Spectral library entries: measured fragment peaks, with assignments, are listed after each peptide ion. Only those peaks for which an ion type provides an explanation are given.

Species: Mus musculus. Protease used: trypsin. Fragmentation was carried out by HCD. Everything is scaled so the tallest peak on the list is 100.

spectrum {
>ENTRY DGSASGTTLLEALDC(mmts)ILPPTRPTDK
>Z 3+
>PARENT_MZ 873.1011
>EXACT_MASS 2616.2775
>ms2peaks
229.118 (2.8) [internal-LD];
232.093 (5.0) [a3];
242.077 (23.6) [b3-H2O];
260.088 (14.5) [b3];
313.114 (10.8) [b4-H2O];
331.125 (3.2) [b4];
400.147 (4.4) [b5-H2O];
418.157 (3.5) [b5];
456.251 (15.1) [y8 2+];
460.240 (4.3) [y4];
772.346 (3.2) [b9-H2O];
814.445 (7.7) [y7];
857.930 (5.2) [y15 2+];
894.472 (2.9) [y8-NH3];
911.495 (100.0) [y8];
914.473 (8.0) [y16 2+];
971.013 (4.9) [y17 2+];
1021.538 (5.8) [y18 2+];
1024.578 (18.1) [y9];
1072.060 (4.3) [y19 2+];
1100.571 (11.6) [y20 2+];
1135.079 (3.1) [y21-H2O 2+];
1137.667 (3.9) [y10];
1144.088 (15.4) [y21 2+];
1179.603 (4.6) [y22 2+];
1286.660 (9.1) [y11];
1401.688 (12.6) [y12];
1514.771 (8.6) [y13];
1585.809 (7.4) [y14];
1714.848 (6.5) [y15];
1827.943 (3.4) [y16]
}
Confidence: high

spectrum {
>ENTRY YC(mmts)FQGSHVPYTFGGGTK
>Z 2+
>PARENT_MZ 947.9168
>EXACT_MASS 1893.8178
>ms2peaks
147.113 (4.8) [y1];
209.140 (2.0) [internal-HV-CO];
237.135 (2.8) [internal-HV];
248.160 (4.8) [y2];
276.134 (5.5) [internal-FQ];
282.120 (4.0) [internal-GSH];
285.073 (12.4) [a2];
297.072 (2.1) [internal-C(mmts)F];
305.182 (4.2) [y3];
313.067 (14.6) [b2];
362.171 (2.0) [internal-PYT];
362.203 (7.4) [y4];
381.188 (4.4) [internal-GSHV];
419.225 (16.9) [y5];
425.132 (2.1) [internal-C(mmts)FQ];
460.135 (3.2) [b3];
566.294 (12.4) [y6];
667.341 (11.4) [y7];
709.346 (2.6) [y14-H2O 2+];
709.842 (4.4) [y14-NH3 2+];
714.237 (2.3) [b6-H2O];
791.887 (3.8) [y15 2+];
792.387 (6.4) [y15 2+ isotope];
830.405 (4.7) [y8];
841.312 (11.4) [a7];
851.296 (8.4) [b7-H2O];
866.383 (2.9) [y16 2+];
866.886 (3.6) [y16 2+ isotope];
869.306 (20.2) [b7];
909.446 (10.7) [y9-H2O];
927.457 (100.0) [y9];
939.411 (5.5) [prec-NH3 2+];
940.381 (11.2) [a8];
950.364 (2.4) [b8-H2O];
968.375 (23.7) [b8];
1008.517 (1.8) [y10-H2O];
1026.525 (16.8) [y10];
1163.585 (8.1) [y11];
1250.615 (4.6) [y12];
1307.637 (13.7) [y13];
1418.670 (3.4) [y14-NH3]
}
Confidence: high